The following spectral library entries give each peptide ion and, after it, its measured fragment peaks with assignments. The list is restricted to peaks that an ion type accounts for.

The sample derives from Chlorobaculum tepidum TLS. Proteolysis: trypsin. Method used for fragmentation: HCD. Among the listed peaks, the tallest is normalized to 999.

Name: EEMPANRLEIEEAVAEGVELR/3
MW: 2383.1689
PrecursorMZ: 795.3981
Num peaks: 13
231.097 281 a2
241.082 263 b2-H2O
259.092 499 b2
288.203 274 y2
573.336 483 y5
702.377 356 y6
773.416 999 y7
872.485 358 y8
943.523 345 y9
998.027 786 y18++
1070.488 176 b9
1072.574 193 y10
1165.572 201 b10-H2O
How sure: high, 99%